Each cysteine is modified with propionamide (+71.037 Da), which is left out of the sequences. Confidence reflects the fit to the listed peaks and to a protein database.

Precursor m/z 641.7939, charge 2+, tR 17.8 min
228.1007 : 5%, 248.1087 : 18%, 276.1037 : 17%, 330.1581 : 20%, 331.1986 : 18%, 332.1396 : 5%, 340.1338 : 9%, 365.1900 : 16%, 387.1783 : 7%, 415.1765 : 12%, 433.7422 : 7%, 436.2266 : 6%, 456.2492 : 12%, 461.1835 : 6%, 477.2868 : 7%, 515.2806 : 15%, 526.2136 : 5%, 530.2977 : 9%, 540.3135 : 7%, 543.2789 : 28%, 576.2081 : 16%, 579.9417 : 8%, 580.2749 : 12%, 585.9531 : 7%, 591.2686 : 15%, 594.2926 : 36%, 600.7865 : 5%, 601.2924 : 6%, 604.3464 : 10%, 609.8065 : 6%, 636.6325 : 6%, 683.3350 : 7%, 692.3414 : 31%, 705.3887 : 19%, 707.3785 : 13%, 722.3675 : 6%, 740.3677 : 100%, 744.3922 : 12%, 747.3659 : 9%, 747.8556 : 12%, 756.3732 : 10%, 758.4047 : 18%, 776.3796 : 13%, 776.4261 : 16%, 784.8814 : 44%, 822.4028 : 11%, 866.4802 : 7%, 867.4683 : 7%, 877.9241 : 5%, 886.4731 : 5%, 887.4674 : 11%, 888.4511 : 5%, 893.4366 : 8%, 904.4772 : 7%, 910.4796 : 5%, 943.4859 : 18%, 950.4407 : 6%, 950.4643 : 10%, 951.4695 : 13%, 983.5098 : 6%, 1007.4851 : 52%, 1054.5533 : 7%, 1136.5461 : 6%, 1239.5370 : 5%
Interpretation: M(ox)GCQATQLTSR
Probability: 90%
Mods: oxidation on M1 | Mass error: -5.7 ppm | Bonds covered: 4 of 10 | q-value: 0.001 | Protein: Nesprin-1 (SYNE1, Q8NF91) | Species: Homo sapiens
Fragment annotation: 705.3887 -> y6; 758.4047 -> y7-18; 776.4261 -> y7; 887.4674 -> y8-17; 604.3464 -> y5; 904.4772 -> y8; 886.4731 -> y8-18

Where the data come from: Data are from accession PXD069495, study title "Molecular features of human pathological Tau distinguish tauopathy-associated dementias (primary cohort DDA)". Origin (species): Homo sapiens. Experimental condition: material: cerebral cortex; clinical group: chronic traumatic encephalopathy; extract: sarkosyl-insoluble fraction. Enzyme: trypsin. Instrument for these spectra: timsTOF Pro.